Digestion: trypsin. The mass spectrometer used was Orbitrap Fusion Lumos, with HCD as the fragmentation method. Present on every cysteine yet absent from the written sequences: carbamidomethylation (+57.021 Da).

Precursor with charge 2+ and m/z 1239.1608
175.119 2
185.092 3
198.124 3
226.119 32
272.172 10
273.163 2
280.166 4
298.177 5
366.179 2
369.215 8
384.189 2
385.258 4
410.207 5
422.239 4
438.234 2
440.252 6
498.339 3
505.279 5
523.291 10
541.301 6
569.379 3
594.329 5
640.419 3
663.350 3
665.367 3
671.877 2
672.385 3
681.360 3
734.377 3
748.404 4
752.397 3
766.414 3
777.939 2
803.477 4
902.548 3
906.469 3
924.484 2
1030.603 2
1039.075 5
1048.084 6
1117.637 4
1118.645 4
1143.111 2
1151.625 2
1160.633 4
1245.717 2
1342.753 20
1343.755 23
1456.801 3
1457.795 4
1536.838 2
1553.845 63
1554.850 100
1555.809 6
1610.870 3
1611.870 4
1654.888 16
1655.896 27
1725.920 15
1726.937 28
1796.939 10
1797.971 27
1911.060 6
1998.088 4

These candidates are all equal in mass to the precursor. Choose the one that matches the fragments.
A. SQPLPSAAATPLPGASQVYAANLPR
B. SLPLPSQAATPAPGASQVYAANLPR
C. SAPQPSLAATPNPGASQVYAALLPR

C.

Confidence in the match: 99%
Peak assignments: y1 (175.119), y2 (272.172), y3 (385.258), y4 (498.339), y5 (569.379), y6 (640.419), y7 (803.477), y8 (902.548), y9 (1030.603), y10 (1117.637), y12 (1245.717), y13 (1342.753), y13++ (671.877), y14 (1456.801), y15 (1553.845), y16 (1654.888), y17 (1725.920), y18 (1796.939), b4 (384.189), b7 (681.360), b8 (752.397), b10 (924.484), y15-NH3 (1536.838), y21-NH3++ (1039.075), y23-NH3++ (1151.625), b4-H2O (366.179), b7-H2O (663.350), b8-H2O (734.377), b10-H2O (906.469), int(PGA) (226.119), int(PSL-H2O) (280.166), int(PSL) (298.177), int(PSLA) (369.215), int(PQPS) (410.207), int(PSLAA) (440.252), int(PQPSL) (523.291), int(PSLAAT) (541.301), int(PQPSLA) (594.329), y13++ iso1 (672.385), y10 iso1 (1118.645), y13 iso1 (1343.755), y14 iso1 (1457.795), y15 iso1 (1554.850), y16 iso1 (1655.896), y17 iso1 (1726.937)